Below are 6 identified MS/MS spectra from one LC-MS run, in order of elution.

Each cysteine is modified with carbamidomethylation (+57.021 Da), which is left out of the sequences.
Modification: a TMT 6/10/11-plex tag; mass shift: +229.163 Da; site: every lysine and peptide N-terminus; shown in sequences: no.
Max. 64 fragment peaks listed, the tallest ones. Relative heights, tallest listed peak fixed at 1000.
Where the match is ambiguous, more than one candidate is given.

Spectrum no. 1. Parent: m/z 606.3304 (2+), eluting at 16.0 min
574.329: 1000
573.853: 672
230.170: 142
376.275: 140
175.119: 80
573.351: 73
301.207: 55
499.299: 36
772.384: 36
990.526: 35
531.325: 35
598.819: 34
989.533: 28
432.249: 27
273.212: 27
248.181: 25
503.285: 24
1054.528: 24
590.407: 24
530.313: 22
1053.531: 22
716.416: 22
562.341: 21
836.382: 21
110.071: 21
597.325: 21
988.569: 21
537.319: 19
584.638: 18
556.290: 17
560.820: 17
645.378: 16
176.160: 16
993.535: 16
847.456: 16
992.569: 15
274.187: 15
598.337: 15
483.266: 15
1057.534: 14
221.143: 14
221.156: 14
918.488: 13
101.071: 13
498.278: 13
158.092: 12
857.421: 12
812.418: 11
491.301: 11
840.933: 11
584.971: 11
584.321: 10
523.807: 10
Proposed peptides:
* AMAM[Oxidation]ADK, 90%
Modifications: oxidation on M4 | Taxon: Oceanidesulfovibrio marinus | Measured neutral mass: 1210.646 Da | Order taken from the database: none
Identified fragments: cleaved tag 230.170, a1 273.212, b1 301.207, y1 376.275, b2 432.249, y2 491.301, b3 503.285, y3 562.341, p-CH4SO++ 574.329, p-H2O++ 597.325, y4-CH4SO 645.378, y5-CH4SO 716.416, b6-CH4SO 772.384, b6 836.382, y6-CH4SO 847.456

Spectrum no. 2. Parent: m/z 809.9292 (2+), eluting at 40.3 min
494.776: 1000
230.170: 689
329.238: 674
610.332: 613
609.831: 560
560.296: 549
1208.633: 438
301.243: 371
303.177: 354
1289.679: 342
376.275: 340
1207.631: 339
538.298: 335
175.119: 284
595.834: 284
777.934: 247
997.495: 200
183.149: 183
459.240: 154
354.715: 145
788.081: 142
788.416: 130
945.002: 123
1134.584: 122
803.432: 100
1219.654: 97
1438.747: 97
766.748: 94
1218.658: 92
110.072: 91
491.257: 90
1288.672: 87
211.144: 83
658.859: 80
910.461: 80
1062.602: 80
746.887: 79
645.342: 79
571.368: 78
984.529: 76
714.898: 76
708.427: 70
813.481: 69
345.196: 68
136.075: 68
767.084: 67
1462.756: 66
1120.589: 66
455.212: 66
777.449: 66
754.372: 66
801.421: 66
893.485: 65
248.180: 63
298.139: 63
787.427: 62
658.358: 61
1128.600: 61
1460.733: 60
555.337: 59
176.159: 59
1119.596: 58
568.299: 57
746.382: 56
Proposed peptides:
* DELEGLIESTQR, 90%
Modifications: only the fixed ones | Measured neutral mass: 1617.844 Da | Order taken from the database: E2-E8, S9-T10
Identified fragments: y1 175.119, cleaved tag 230.170, y2 303.177, b1 345.196, y4 491.257, p-NH3++ 801.421, b8 1128.600
Further peaks fit a co-eluting peptide: NDKGDMVPLSGVTDLSYR, charge 3, m/z 809.10; its peaks: b2 459.240, y4 538.298, y6 754.372, y8 910.461, y9 997.495, y11 1207.631, b7 1218.658

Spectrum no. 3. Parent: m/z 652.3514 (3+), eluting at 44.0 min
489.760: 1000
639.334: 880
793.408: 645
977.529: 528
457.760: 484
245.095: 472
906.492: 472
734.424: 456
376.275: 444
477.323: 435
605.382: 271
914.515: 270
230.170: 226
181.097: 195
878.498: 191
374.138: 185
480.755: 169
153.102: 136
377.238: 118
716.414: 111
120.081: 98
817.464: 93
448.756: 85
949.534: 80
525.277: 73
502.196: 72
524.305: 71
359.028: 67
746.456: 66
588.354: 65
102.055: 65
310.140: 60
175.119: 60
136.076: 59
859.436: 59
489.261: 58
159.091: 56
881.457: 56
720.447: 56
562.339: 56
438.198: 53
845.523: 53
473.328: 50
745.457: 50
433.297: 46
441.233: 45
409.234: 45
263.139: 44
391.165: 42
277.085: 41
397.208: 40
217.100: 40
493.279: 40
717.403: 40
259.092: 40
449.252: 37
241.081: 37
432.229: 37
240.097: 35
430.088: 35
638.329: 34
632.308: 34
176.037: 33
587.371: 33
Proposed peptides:
* FFDPGLAPM[Oxidation]EQTK, 99%
Modifications: oxidation on M9 | Taxon: Oceanidesulfovibrio marinus | Measured neutral mass: 1954.032 Da | Order taken from the database: P4-G5
Identified fragments: immonium E 102.055, immonium F 120.081, int PM[Oxidation]-CO 217.100, cleaved tag 230.170, int PM[Oxidation] 245.095, int M[Oxidation]E 277.085, int PM[Oxidation]E 374.138, y1 376.275, b1 377.238, y5-CH4SO++ 409.234, y5-H2O++ 432.229, y5++ 441.233, y6-CH4SO++ 457.760, y2 477.323, y6-H2O++ 480.755, y6++ 489.760, y7-CH4SO++ 493.279, int PM[Oxidation]EQ 502.196, b2 524.305, y7++ 525.277, y3-H2O 587.371, y3-NH3 588.354, y3 605.382, b3 639.334, y4-H2O 716.414, y4-NH3 717.403, y4 734.424, b5 793.408, y5-CH4SO 817.464, a6 878.498, y5 881.457, b6 906.492, y6-CH4SO 914.515, a7 949.534, b7 977.529

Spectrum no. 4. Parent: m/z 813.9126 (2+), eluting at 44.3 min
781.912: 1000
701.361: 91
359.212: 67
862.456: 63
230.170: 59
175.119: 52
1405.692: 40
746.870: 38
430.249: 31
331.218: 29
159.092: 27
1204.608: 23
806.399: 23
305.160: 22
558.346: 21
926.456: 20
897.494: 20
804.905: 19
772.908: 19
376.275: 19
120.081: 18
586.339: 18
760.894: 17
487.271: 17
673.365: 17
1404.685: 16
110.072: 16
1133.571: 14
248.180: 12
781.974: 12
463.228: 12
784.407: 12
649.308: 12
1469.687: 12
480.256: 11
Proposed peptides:
* EAGVDM[Oxidation]LWGTFR, 99%
Modifications: oxidation on M6 | Taxon: Oceanidesulfovibrio marinus | Measured neutral mass: 1625.811 Da | Order taken from the database: M6-W8, G9-F11
Identified fragments: immonium F 120.081, immonium W 159.092, y1 175.119, cleaved tag 230.170, y2-NH3 305.160, a1 331.218, b1 359.212, b2 430.249, y4-NH3 463.228, y4 480.256, b3 487.271, a4 558.346, b4 586.339, y5-NH3 649.308, b5 701.361, p-CH4SO++ 781.912, b6-CH4SO 784.407, p-H2O++ 804.905, y7-CH4SO 862.456, y7 926.456, y10-CH4SO 1133.571, y11-CH4SO 1204.608

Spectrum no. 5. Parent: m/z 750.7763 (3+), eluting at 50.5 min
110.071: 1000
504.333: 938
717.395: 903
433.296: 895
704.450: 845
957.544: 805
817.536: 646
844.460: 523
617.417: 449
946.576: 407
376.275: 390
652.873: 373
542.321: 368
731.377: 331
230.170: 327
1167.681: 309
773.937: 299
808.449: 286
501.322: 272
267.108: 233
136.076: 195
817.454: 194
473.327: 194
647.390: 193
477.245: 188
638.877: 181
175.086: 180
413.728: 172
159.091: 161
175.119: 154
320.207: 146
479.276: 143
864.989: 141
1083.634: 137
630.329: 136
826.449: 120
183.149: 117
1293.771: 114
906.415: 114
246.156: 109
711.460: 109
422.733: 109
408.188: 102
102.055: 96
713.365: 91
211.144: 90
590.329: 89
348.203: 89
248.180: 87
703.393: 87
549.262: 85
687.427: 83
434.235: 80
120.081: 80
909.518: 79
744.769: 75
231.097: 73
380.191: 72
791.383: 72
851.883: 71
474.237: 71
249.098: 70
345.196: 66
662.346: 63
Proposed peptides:
* DEGVTILPLHELSLAGK, 99%
Modifications: only the fixed ones | Taxon: Oceanidesulfovibrio marinus | Measured neutral mass: 2249.307 Da | Order taken from the database: G3-V4, P8-L9
Identified fragments: immonium E 102.055, immonium H 110.071, int LP-CO 183.149, int LP 211.144, cleaved tag 230.170, int HE-H2O 249.098, int HE 267.108, b1 345.196, int PLH 348.203, y1 376.275, int LHE 380.191, y2 433.296, b2 474.237, int PLHE 477.245, y3 504.333, y8++ 542.321, int PLHEL 590.329, y4 617.417, b4 630.329, y10-NH3++ 638.877, y10++ 647.390, b10++ 652.873, y5-NH3 687.427, y5 704.450, b5-H2O 713.365, b11++ 717.395, b5 731.377, p-H2O+++ 744.769, b12++ 773.937, b13-H2O++ 808.449, b13++ 817.454, y6 817.536, b6-H2O 826.449, b6 844.460, b14-H2O++ 864.989, b15++ 909.518, y7 946.576, b7 957.544, y8 1083.634, b9 1167.681, y10 1293.771

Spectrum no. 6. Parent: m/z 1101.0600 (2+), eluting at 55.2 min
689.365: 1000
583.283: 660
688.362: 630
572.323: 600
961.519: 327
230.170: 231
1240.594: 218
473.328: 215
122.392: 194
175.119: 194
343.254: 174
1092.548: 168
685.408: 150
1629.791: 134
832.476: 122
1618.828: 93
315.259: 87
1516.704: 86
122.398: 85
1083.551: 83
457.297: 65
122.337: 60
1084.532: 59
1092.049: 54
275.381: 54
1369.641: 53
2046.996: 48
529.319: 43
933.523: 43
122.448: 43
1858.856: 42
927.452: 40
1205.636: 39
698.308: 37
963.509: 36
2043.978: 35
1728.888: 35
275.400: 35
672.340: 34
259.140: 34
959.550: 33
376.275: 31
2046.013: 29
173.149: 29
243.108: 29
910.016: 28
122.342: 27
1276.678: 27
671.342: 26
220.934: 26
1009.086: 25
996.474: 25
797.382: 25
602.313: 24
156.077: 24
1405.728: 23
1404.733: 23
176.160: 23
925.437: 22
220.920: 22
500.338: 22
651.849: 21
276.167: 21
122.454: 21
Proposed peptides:
* LNDIFEPFAQVDGSYTR, 99%
Modifications: only the fixed ones | Measured neutral mass: 2200.105 Da | Order taken from the database: P7-F8, G13-Y15
Identified fragments: y1 175.119, cleaved tag 230.170, y2-NH3 259.140, y2 276.167, a1 315.259, b1 343.254, b2 457.297, b3 572.323, y5 583.283, b4 685.408, y6 698.308, y7 797.382, b5 832.476, y8 925.437, a6 933.523, b6 961.519, y9 996.474, p-H2O++ 1092.049, p-NH3++ 1092.548, b8 1205.636, y11 1240.594, b9 1276.678, y12 1369.641, b10 1404.733, b10 isotope 1405.728, y13 1516.704, b12 1618.828, y14 1629.791, y16 1858.856

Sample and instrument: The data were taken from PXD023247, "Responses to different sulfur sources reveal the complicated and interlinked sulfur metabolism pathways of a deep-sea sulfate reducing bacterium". Source species: Oceanidesulfovibrio marinus. Sample conditions: run type: fraction series; strain: CS1; material: cells. Proteolytic enzyme: trypsin. Precursors were fragmented using HCD; instrument: Q Exactive Plus.